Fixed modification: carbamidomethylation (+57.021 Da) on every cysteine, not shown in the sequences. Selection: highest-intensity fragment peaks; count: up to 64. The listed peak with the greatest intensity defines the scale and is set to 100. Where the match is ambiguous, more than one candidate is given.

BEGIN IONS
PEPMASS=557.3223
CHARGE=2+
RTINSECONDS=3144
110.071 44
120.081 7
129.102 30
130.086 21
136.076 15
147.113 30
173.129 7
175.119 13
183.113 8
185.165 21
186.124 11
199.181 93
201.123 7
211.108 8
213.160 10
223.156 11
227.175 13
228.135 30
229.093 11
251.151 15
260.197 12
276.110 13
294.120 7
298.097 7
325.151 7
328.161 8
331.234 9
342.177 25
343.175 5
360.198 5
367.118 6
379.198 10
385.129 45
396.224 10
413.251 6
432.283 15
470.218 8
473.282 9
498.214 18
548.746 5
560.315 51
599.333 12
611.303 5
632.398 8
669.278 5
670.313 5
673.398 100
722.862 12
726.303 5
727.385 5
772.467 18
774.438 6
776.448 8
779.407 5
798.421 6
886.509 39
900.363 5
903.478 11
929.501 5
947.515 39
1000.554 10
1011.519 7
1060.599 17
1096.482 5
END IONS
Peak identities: 175.119 y1; 211.108 b2-17; 228.135 b2; 325.151 b3-17; 328.161 int. NNV; 342.177 b3; 343.175 y3-17; 360.198 y3; 473.282 y4; 560.315 y5; 673.398 y6; 772.467 y7; 886.509 y8; 1000.554 y9
Likeliest peptide: INNVISINAR 0.99
Chemical formula: C47H84N16O15 | Monoisotopic mass: 1112.6302 Da | Precursor mass error: -0.1 ppm | Intensity explained: 32%
Further peaks fit a co-eluting peptide: LISCHLGNGSSITAIK [z=3] - 147.113 y1; 227.175 b2; 260.197 y2; 331.234 y3; 432.283 y4; 632.398 y6; 776.448 y8; 947.515 y10; 1060.599 y11

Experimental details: Digestion protease: trypsin. The measurements used Orbitrap Exploris 480 as the mass spectrometer and HCD for fragmentation.